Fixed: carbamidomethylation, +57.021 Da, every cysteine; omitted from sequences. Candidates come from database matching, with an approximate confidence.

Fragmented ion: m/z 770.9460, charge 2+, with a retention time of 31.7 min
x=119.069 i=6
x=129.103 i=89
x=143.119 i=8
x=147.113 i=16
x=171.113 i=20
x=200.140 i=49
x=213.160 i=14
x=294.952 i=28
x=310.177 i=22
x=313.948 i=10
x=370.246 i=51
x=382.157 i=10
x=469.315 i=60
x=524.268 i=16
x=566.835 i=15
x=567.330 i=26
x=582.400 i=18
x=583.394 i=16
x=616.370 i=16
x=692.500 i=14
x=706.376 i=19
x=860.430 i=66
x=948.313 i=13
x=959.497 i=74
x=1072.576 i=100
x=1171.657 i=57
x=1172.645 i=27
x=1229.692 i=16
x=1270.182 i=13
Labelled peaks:
* 129.10 = y1-H2O
* 143.12 = a2
* 147.11 = y1
* 171.11 = b2
* 200.14 = internal-AK
* 213.16 = internal-VL
* 310.18 = y2
* 370.25 = b4
* 469.32 = b5
* 524.27 = y4
* 566.84 = b11++
* 582.40 = b6
* 860.43 = y7
* 959.50 = y8
* 1072.58 = y9
* 1171.66 = y10
Candidate sequences:
- GIAKVLVAQHDVYK (confidence 99%)
Modifications: none
Calculated monoisotopic mass: 1539.8773 Da
Error: +0.1 ppm
Share of listed intensity explained: 76%
Cleavages seen: 9 of 13
Taxon: Homo sapiens

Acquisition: Sample origin: Homo sapiens. Fragmentation was done with HCD.